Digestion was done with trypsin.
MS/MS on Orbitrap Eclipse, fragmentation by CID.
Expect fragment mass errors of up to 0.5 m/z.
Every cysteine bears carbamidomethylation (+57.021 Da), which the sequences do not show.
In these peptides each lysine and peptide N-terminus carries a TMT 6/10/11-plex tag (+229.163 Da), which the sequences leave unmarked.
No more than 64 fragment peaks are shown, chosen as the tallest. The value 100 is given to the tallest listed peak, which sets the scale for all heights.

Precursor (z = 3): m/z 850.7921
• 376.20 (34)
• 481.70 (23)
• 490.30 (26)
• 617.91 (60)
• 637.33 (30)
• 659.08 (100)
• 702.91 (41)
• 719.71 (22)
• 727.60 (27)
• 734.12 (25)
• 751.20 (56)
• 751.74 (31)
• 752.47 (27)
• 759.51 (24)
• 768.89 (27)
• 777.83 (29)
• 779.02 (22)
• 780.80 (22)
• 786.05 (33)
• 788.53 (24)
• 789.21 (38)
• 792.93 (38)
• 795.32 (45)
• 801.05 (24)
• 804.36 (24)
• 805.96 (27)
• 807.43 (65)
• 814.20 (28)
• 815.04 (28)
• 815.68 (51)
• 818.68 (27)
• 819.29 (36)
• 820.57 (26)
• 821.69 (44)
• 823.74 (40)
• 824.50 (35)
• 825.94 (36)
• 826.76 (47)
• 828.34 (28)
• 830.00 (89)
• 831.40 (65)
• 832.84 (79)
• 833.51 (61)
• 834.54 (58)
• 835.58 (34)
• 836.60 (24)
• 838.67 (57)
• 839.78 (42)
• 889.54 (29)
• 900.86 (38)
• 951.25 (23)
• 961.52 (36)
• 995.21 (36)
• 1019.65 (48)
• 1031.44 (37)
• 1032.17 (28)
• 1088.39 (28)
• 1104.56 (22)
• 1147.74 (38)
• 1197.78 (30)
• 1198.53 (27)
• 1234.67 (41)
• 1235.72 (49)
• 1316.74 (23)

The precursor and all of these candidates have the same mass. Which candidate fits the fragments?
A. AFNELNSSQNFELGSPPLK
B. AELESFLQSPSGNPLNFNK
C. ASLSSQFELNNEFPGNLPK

The answer is B. Counting the matched b and y ions gives 3 for A, 12 for B and 2 for C.

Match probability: 99%
Peak identities: 659.08 y10++; 617.91 b9++; 1019.65 b7+; 795.32 b13++; 1234.67 b9+; 1147.74 b8+; 900.86 b15++; 1031.44 b17++; 961.52 y6+; 376.20 y1+; 637.33 y3+; 814.20 y13-H2O++; 1088.39 b18++; 490.30 y2+; 759.51 b5+; 1316.74 y10+